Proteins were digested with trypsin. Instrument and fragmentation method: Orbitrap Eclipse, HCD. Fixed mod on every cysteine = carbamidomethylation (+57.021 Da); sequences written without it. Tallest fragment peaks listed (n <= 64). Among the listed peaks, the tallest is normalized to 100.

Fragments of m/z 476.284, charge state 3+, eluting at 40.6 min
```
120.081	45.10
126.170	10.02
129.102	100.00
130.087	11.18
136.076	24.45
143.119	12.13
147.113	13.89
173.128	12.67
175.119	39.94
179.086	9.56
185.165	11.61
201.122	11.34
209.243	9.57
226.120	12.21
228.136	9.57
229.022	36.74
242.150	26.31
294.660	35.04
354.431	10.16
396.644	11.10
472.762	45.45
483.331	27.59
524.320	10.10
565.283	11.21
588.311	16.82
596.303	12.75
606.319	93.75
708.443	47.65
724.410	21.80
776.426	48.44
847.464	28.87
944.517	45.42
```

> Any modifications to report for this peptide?
Nope.

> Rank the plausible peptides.
KLQLPAGLESSKR
Confidence: confident, 99%
Other contenders: nothing close

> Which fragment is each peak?
y5 (606.32); y7 (776.43); b7 (708.44); y9^2+ (472.76); y9 (944.52); y1 (175.12); y5-H2O^2+ (294.66); y8 (847.46); b4 (483.33); int. LQ (242.15); y5-H2O (588.31); int. PAG (226.12)

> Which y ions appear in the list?
y1, y5, y7, y8 and y9.

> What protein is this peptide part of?
Protein FAM171A1 (FAM171A1, Q5VUB5), residues 341 to 353.

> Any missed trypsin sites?
Missed sites: 2, after K1 and K12.